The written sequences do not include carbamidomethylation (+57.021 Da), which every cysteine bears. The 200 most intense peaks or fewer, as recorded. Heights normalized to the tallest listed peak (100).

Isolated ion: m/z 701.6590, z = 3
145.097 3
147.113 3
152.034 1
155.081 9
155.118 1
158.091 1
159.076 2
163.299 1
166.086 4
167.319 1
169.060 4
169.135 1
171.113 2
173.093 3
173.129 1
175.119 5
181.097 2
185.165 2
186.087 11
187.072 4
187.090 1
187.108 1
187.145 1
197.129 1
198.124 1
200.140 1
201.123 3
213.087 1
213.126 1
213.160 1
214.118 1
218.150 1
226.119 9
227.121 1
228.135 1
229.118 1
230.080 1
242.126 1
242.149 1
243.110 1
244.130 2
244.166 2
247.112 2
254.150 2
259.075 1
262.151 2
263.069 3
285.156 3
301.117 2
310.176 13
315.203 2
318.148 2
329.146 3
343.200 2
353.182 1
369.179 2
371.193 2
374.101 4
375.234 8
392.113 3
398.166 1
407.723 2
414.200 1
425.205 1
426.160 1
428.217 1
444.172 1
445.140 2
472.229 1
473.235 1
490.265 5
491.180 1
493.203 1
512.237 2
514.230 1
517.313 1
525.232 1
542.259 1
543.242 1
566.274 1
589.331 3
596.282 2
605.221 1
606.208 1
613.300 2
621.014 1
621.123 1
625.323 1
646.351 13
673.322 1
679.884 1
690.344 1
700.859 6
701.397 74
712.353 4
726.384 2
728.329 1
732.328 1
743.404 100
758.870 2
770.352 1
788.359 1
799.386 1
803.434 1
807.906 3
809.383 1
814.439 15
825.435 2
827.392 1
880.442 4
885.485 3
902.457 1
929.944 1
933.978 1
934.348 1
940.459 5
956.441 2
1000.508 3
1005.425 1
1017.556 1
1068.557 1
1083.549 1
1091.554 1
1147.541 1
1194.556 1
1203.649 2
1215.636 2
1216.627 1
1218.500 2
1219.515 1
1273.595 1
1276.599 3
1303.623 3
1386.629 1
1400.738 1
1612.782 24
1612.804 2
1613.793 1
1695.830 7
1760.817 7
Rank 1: GQVGGDVN(+0.98)VEM(+15.99)DAAPGVDLSR
Certainty: 0.98
Alternatives: none in contention
Molecular formula: C85H139N25O35S
Monoisotopic mass: 2101.9586 Da
Backbone bonds with an ion: 17 of 20
Species: Homo sapiens
Precursor neutral mass: 2101.955 Da
Residues the ladder does not order: G1-Q2, G4-D6
Ions assigned:
175.12	y(1)
262.15	y(2)
375.23	y(3)
490.27	y(4)
589.33	y(5)
646.35	y(6)
743.40	y(7)
814.44	y(8)
407.72	y(8)^2+
885.49	y(9)
1000.51	y(10)
1147.54	y(11)
1276.60	y(12)
186.09	b(2)
285.16	b(3)
514.23	b(6)
613.30	b(7)
728.33	b(8)
827.39	b(9)
956.44	b(10)
1218.50	b(12)
473.24	y(4)-NH3
726.38	y(7)-NH3
1083.55	y(11)-CH4SO
169.06	b(2)-NH3
809.38	b(9)-H2O
158.09	a(2)
155.08	int PG
159.08	int DA-CO
173.13	int LS-CO
187.07	int DA
200.14	int QV-CO
201.12	int LS
214.12	int VGG
226.12	int APG
228.14	int QV
229.12	int VE
254.15	int PGV
263.07	int M(+15.99)D
329.15	int VGGD
369.18	int PGVD
374.10	int EM(+15.99)D-H2O
392.11	int EM(+15.99)D
491.18	int N(+0.98)VEM(+15.99)
187.09	b(2) iso1
227.12	int APG iso1

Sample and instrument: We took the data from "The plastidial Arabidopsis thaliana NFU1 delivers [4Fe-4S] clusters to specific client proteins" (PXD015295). The sample was taken from Arabidopsis thaliana. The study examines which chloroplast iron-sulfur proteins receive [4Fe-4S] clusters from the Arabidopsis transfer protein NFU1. Proteolytic enzyme: trypsin. MS/MS acquired on Q Exactive. Peaks come from MaxQuant's processed lists, in which most multiply charged fragments are given as 1+.